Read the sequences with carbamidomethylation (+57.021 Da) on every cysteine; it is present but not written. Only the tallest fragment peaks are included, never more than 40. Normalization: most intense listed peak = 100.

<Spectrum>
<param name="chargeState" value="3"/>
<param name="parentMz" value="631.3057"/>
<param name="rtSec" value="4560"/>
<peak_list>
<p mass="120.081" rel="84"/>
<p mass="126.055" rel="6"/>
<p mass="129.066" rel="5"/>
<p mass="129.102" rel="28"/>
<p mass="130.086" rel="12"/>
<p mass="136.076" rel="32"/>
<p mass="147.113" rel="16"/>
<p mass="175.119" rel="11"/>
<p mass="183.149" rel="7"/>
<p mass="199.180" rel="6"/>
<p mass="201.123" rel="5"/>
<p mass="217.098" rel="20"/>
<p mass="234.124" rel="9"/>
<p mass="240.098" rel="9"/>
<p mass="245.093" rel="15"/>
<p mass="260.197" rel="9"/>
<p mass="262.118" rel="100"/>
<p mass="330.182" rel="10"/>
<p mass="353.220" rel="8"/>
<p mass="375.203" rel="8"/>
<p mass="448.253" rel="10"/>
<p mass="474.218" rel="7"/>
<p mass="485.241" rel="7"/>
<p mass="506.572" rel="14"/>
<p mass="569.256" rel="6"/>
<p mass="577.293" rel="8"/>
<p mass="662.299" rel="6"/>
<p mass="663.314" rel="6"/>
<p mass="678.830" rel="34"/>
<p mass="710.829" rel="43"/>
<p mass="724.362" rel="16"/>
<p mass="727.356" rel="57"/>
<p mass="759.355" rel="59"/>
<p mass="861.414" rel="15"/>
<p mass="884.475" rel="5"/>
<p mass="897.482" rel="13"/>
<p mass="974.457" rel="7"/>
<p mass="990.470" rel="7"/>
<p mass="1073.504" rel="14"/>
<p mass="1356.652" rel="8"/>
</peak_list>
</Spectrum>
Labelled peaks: 175.119: y1, 448.253: y4, 577.293: y5, 724.362: y6, 861.414: y7, 990.470: y8, 569.256: y9²⁺, 662.299: y11²⁺, 710.829: y12²⁺, 759.355: y13²⁺, 506.572: y13³⁺, 262.118: b2, 375.203: b3, 1073.504: y9-CH4SO, 1356.652: y12-CH4SO, 678.830: y12-CH4SO²⁺, 727.356: y13-CH4SO²⁺, 245.093: b2-NH3, 234.124: a2, 120.081: Imm-F
Putative peptide: FNLPPSVM(+15.99)EHFETATR (0.99)
Formula: C84H126N22O26S
Calculated monoisotopic mass: 1890.8934 Da
Measured neutral mass: 1890.895 Da

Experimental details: Cleaved with trypsin. Recorded on Q Exactive HF.